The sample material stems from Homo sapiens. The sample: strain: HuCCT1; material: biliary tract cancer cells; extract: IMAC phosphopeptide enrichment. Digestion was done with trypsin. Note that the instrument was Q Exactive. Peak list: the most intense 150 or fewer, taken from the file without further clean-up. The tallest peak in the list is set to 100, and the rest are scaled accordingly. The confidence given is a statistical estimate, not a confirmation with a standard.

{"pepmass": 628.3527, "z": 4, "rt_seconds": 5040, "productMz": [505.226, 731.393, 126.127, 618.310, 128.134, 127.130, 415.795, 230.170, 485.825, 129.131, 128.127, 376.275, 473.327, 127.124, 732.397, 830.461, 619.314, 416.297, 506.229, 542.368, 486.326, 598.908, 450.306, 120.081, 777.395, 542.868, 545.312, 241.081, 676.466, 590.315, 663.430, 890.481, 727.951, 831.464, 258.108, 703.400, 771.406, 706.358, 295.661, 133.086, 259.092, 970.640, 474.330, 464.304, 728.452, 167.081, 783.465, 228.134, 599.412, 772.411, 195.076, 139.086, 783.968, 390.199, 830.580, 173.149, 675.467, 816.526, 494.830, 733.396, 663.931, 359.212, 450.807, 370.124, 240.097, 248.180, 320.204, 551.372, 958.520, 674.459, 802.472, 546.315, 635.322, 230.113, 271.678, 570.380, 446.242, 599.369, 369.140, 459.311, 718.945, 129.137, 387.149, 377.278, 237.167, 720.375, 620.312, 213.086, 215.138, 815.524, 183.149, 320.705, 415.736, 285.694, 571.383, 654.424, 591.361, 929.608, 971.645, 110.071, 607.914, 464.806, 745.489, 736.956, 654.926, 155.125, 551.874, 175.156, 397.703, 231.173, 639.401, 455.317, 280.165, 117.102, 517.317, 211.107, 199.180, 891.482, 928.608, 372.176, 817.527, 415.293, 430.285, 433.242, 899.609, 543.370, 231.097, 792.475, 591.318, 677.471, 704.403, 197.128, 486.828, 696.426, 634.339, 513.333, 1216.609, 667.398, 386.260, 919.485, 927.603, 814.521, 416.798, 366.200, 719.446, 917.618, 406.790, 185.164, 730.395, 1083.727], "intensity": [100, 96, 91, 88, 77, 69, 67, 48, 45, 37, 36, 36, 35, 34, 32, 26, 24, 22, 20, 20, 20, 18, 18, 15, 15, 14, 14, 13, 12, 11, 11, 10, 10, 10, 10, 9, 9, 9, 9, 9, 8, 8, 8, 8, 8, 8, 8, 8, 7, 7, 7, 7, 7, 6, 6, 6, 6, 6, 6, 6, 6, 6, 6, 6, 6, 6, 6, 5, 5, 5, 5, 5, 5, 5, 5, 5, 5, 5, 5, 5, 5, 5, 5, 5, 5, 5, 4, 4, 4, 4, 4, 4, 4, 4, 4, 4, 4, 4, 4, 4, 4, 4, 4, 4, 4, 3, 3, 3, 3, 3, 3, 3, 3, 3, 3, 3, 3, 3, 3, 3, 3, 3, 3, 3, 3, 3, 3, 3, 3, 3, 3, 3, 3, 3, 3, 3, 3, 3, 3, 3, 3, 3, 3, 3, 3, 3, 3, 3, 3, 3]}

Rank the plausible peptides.
1. [TMT6plex]-C[Carbamidomethyl]DILVQEELLAS[Phospho]PK[TMT6plex]K[TMT6plex], 90%
2. [TMT6plex]-C[Carbamidomethyl]DILVQEELLAS[Phospho]K[TMT6plex]PK[TMT6plex], 10%

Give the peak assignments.
126.13 [tag reporter]; 127.12 [tag reporter]; 127.13 [tag reporter]; 128.13 [tag reporter]; 128.13 [tag reporter]; 129.13 [tag reporter]; 129.14 [tag reporter]; 228.13 [internal-VQ]; 230.11 [internal-QE-CO]; 230.17 [whole tag]; 231.10 [internal-EE-CO]; 231.17 [whole tag isotope]; 240.10 [internal-QE-H2O]; 241.08 [internal-EE-H2O]; 258.11 [internal-QE]; 259.09 [internal-EE]; 369.14 [internal-QEE-H2O]; 372.18 [internal-EEL]; 376.28 [y1]; 377.28 [y1 isotope]; 387.15 [internal-QEE]; 390.20 [b1]; 415.80 [y3++]; 416.30 [y3++ isotope]; 416.80 [y3++ 2nd isotope]; 450.31 [y4-H3PO4++]; 450.81 [y4-H3PO4++ isotope]; 455.32 [internal-PK[TMT6plex]]; 485.83 [y5-H3PO4++]; 486.33 [y5-H3PO4++ isotope]; 486.83 [y5-H3PO4++ 2nd isotope]; 505.23 [b2]; 506.23 [b2 isotope]; 542.37 [y6-H3PO4++]; 542.87 [y6-H3PO4++ isotope]; 543.37 [y6-H3PO4++ 2nd isotope]; 590.32 [a3]; 591.32 [a3 isotope]; 591.36 [y6++]; 598.91 [y7-H3PO4++]; 599.41 [y7-H3PO4++ isotope]; 618.31 [b3]; 619.31 [b3 isotope]; 620.31 [b3 2nd isotope]; 663.43 [y8-H3PO4++]; 663.93 [y8-H3PO4++ isotope]; 703.40 [a4]; 704.40 [a4 isotope]; 727.95 [y9-H3PO4++]; 728.45 [y9-H3PO4++ isotope]; 731.39 [b4]; 732.40 [b4 isotope]; 733.40 [b4 2nd isotope]; 802.47 [a5]; 830.46 [b5]; 830.58 [y3]; 831.46 [b5 isotope]; 899.61 [y4-H3PO4]; 958.52 [b6]; 970.64 [y5-H3PO4]; 971.65 [y5-H3PO4 isotope]; 1083.73 [y6-H3PO4]; 1216.61 [b8]

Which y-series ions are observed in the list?
y1, y3 and y6.

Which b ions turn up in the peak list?
b1, b2, b3, b4, b5, b6 and b8.

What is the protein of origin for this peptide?
Chromosome alignment-maintaining phosphoprotein 1 (CHAMP1, Q96JM3), residues 592 to 606.